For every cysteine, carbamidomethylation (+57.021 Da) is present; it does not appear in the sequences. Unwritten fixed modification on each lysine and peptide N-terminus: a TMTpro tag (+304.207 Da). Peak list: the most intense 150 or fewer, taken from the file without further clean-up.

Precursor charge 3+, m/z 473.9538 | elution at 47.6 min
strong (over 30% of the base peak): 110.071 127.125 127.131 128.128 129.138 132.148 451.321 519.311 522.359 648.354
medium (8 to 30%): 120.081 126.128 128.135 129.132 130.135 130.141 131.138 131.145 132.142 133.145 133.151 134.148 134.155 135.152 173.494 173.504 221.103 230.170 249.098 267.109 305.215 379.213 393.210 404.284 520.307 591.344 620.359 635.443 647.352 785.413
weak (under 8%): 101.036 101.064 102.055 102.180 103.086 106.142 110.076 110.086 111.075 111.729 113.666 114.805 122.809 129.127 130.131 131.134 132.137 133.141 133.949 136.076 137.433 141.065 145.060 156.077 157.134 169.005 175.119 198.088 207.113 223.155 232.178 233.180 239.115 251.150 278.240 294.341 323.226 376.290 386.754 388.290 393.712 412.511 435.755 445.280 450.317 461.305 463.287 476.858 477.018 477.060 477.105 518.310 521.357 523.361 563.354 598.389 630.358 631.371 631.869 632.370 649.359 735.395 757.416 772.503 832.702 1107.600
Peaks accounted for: 451.321 is y(1), 522.359 is y(2), 635.443 is y(3), 772.503 is y(4), 386.754 is y(4)^2, 404.284 is b(1), 519.311 is b(2), 648.354 is b(3), 785.413 is b(4), 393.210 is b(4)^2, 376.290 is a(1), 620.359 is a(3), 757.416 is a(4), 223.155 is int HL-28, 239.115 is int EH-28, 249.098 is int EH-18, 251.150 is int HL, 267.109 is int EH, 102.055 is Imm-E, 110.071 is Imm-H, 305.215 is whole tag, 126.128 is tag reporter, 127.125 is tag reporter, 127.131 is tag reporter, 128.128 is tag reporter, 128.135 is tag reporter, 129.127 is tag reporter, 129.132 is tag reporter, 129.138 is tag reporter, 130.131 is tag reporter, 130.135 is tag reporter, 130.141 is tag reporter, 131.134 is tag reporter, 131.138 is tag reporter, 131.145 is tag reporter, 132.137 is tag reporter, 132.142 is tag reporter, 132.148 is tag reporter, 133.141 is tag reporter, 133.145 is tag reporter, 133.151 is tag reporter, 134.148 is tag reporter, 134.155 is tag reporter, 135.152 is tag reporter, 111.075 is Imm-H M+1, 393.712 is b(4)^2 M+1, 523.361 is y(2) M+1, 649.359 is b(3) M+1
Possible identities:
1. VDEHLAK - 0.99
Modifications: only the fixed ones
Calculated mass: 1418.8379 Da
Intensity explained: 80%
Cleavages seen: 6 of 6
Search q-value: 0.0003
Protein match: Annexin A3 (Anxa3, O35639)
Residues whose order the peaks leave open: none

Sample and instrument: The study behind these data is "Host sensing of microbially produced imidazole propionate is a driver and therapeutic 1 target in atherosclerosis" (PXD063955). The sample is from Mus musculus. Proteins were proteolysed with trypsin. Instrument: Orbitrap Fusion (fragmentation by HCD).